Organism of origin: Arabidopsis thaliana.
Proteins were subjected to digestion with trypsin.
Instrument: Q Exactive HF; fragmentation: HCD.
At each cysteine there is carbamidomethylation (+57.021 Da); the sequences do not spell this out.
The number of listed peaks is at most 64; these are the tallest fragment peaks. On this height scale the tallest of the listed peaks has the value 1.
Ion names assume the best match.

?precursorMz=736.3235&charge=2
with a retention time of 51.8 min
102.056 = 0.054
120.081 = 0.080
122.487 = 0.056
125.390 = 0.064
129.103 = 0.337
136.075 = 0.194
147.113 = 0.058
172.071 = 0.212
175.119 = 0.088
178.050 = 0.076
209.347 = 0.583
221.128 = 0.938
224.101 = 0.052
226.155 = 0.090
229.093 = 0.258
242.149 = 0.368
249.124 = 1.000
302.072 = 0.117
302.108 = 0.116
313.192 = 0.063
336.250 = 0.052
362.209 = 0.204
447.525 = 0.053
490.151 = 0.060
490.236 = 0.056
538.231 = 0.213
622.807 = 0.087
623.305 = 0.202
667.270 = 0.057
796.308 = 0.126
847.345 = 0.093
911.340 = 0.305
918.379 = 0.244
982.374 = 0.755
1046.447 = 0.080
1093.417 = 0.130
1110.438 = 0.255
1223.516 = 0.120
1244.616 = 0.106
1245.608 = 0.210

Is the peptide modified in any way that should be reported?
Yes, the following: oxidation on M10.

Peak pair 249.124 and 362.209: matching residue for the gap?
Peak-to-peak difference 113.085; matches leucine or isoleucine (L/I), residue mass 113.084.

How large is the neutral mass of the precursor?
Multiplying (m/z − 1.00728) by 2 gives a neutral mass of 1470.632 Da.

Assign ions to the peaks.
175.119 is y_1, 538.231 is y_4, 667.270 is y_5, 796.308 is y_6, 911.340 is y_7, 982.374 is y_8, 1110.438 is y_9, 1223.516 is y_10, 249.124 is b_2, 362.209 is b_3, 847.345 is y_7-64, 918.379 is y_8-64, 1093.417 is y_9-17, 221.128 is a_2, 242.149 is int. LQ, 102.056 is imm E, 120.081 is imm F

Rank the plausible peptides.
{"TFLQADEETM[+15.9949]DR": 0.99}

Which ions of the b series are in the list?
b2 and b3.

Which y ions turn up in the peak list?
y1, y4, y5, y6, y7, y8, y9 and y10.